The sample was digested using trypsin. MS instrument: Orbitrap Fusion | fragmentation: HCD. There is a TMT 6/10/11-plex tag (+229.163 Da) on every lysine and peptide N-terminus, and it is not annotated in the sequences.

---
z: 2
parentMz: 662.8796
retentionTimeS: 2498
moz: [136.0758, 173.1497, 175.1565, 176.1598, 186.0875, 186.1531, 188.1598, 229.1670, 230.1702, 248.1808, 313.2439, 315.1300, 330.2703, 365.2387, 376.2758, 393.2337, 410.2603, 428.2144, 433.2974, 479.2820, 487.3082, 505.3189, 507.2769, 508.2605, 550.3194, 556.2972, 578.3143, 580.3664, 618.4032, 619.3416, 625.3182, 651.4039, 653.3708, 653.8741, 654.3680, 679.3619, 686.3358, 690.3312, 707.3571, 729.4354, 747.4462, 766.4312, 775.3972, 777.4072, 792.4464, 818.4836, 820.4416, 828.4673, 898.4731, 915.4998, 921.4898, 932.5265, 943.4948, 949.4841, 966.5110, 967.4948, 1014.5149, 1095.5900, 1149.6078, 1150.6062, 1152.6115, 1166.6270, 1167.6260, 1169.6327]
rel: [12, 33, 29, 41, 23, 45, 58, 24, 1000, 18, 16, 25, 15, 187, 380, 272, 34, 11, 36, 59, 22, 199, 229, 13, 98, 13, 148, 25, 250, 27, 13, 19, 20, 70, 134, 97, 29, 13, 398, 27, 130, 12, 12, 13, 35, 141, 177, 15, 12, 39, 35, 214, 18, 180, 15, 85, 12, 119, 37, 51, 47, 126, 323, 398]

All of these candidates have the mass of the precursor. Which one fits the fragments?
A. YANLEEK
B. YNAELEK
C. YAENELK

(B)

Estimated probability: 99%
Annotated peaks: 376.2758 -> y1, 505.3189 -> y2, 618.4032 -> y3, 747.4462 -> y4, 818.4836 -> y5, 932.5265 -> y6, 393.2337 -> b1, 507.2769 -> b2, 578.3143 -> b3, 707.3571 -> b4, 820.4416 -> b5, 949.4841 -> b6, 487.3082 -> y2-H2O, 729.4354 -> y4-H2O, 915.4998 -> y6-NH3, 690.3312 -> b4-NH3, 365.2387 -> a1, 479.2820 -> a2, 550.3194 -> a3, 679.3619 -> a4, 792.4464 -> a5, 921.4898 -> a6, 653.8741 -> precursor-H2O++, 654.3680 -> precursor-NH3++, 186.0875 -> internal NA, 315.1300 -> internal NAE, 428.2144 -> internal NAEL, 136.0758 -> immonium Y, 230.1702 -> tag ion